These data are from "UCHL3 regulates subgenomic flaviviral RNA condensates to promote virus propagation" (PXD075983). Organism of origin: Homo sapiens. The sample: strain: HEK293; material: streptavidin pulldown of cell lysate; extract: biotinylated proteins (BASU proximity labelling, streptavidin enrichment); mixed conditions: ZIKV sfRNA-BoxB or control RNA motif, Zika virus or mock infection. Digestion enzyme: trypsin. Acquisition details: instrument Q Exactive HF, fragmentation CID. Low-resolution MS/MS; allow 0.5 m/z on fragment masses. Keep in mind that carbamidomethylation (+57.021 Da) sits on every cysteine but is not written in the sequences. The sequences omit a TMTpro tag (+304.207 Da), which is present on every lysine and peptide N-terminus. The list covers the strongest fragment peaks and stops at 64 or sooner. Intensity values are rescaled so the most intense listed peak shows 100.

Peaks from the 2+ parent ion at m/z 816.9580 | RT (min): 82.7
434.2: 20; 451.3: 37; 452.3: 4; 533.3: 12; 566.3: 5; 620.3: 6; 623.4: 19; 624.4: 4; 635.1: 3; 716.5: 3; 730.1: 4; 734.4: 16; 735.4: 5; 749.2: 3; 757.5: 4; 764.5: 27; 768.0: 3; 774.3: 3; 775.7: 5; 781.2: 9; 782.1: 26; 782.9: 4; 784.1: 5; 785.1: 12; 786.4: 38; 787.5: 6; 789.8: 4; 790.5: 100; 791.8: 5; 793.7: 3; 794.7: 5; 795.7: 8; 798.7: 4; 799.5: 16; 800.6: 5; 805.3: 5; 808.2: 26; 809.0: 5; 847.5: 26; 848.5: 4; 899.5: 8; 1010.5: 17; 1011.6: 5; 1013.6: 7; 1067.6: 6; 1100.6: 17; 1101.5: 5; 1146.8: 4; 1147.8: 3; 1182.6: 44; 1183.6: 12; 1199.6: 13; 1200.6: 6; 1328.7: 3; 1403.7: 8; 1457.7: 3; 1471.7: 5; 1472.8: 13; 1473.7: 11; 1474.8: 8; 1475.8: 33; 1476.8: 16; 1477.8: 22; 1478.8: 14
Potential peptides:
1) EVSNIYGDK, 99%
Modifications: only the fixed ones | Calculated monoisotopic mass: 1631.9016 Da | Mass error: -0.1 ppm | Matched intensity: 47% | Bond coverage: 8 of 8 | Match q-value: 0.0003 | From protein: Probable JmjC domain-containing histone demethylation protein 2C (JMJD1C, Q15652) | Location: 1113-1121 | Measured neutral mass: 1631.901 Da | Stretches of unproven order: none
Fragment assignments: 451.3 = y1+ | 566.3 = y2+ | 623.4 = y3+ | 786.4 = y4+ | 899.5 = y5+ | 1013.6 = y6+ | 1100.6 = y7+ | 1199.6 = y8+ | 434.2 = b1+ | 533.3 = b2+ | 620.3 = b3+ | 734.4 = b4+ | 847.5 = b5+ | 1010.5 = b6+ | 1067.6 = b7+ | 1182.6 = b8+ | 716.5 = b4-H2O+ | 808.2 = precursor-H2O++ | 452.3 = y1+ isotope | 624.4 = y3+ isotope | 735.4 = b4+ isotope | 787.5 = y4+ isotope | 848.5 = b5+ isotope | 1011.6 = b6+ isotope | 1101.5 = y7+ isotope | 1183.6 = b8+ isotope | 1200.6 = y8+ isotope